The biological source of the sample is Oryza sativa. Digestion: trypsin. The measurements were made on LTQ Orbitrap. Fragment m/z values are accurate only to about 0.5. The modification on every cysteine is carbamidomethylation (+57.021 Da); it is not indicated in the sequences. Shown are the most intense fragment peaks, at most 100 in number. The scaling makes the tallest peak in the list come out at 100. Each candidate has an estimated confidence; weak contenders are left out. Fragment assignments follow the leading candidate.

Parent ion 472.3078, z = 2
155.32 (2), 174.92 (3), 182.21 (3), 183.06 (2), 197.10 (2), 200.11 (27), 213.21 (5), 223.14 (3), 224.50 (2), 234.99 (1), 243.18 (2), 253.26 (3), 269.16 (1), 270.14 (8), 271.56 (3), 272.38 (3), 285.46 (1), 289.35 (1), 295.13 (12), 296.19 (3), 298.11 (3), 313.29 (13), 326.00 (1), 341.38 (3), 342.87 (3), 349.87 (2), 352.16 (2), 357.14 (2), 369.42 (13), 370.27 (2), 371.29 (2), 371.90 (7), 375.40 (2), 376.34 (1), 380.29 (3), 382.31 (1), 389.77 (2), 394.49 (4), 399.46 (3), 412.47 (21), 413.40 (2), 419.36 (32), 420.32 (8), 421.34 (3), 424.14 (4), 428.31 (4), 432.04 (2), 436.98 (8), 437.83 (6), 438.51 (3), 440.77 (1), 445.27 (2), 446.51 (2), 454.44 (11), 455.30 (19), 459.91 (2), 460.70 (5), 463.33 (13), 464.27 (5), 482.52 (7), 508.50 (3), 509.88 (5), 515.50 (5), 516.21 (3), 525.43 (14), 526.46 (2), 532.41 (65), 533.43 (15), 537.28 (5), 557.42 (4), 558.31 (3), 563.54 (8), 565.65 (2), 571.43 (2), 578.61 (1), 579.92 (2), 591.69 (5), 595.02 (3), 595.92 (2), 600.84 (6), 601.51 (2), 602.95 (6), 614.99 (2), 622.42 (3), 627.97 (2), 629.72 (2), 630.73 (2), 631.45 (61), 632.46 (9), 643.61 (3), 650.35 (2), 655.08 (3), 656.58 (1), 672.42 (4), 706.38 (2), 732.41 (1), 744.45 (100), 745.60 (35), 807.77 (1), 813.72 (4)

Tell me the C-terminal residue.
R, arginine.

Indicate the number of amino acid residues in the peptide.
It contains 8 residues.

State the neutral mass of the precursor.
942.601 Da. Working: subtract the proton mass 1.00728 from the m/z, then multiply by 2.

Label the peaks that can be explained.
182.21 b2-H2O+ | 200.11 b2+ | 295.13 b3-H2O+ | 313.29 b3+ | 412.47 b4+ | 413.40 b4+ isotope | 419.36 y3+ | 420.32 y3+ isotope | 436.98 y7++ | 463.33 p-H2O++ | 508.50 b5-NH3+ | 525.43 b5+ | 526.46 b5+ isotope | 532.41 y4+ | 533.43 y4+ isotope | 631.45 y5+ | 632.46 y5+ isotope | 672.42 b6+ | 744.45 y6+ | 745.60 y6+ isotope

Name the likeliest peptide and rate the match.
AKLVIFPR (confident, 99%)

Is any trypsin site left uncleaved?
1 (after K2).

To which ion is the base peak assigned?
m/z: 744.45 | Ion: y6+ | Description: the last 6 residues (LVIFPR), charge 1+

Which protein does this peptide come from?
60S ribosomal protein L13 (Os03g0576700, A3AJT4), residues 121 to 128; number of other genes with the same peptide: 3.

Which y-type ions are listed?
y3, y4, y5, y6 and y7.